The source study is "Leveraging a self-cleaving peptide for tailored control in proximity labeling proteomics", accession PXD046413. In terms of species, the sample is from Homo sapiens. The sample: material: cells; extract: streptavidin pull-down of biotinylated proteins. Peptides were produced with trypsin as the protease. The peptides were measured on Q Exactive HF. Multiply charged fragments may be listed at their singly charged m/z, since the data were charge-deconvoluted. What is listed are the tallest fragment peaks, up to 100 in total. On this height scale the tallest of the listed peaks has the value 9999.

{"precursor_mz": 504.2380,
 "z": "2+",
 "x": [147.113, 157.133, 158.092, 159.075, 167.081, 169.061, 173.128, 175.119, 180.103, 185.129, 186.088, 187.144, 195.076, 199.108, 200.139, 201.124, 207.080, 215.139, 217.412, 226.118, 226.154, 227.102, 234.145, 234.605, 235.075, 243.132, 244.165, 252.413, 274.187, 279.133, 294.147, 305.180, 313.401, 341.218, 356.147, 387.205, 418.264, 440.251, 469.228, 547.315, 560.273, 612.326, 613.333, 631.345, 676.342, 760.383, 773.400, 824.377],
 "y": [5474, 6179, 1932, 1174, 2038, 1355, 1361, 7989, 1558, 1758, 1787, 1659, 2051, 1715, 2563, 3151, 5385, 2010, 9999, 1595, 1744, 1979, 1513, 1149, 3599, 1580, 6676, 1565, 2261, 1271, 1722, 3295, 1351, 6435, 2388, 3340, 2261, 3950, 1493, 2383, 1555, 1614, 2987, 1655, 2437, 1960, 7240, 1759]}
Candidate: M[Oxidation]SPEELASK (0.99)
PTMs: oxidation on M1; Formula: C41H70N10O17S; Error: -2.6 ppm; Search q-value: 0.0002; Protein: PHD finger protein 3 (PHF3, Q92576); Position in protein: 1013-1021; Precursor neutral mass: 1006.461 Da; Order taken from the database: M1-S2
Fragment ions: {"y1": 147.11, "y2": 234.15, "y3": 305.18, "y4": 418.26, "y5": 547.32, "y6": 676.34, "y7": 773.40, "y7(2+)": 387.21, "b2": 235.08, "y4-17(2+)": 201.12, "a2": 207.08, "internal PEE": 356.15, "internal PEEL": 469.23}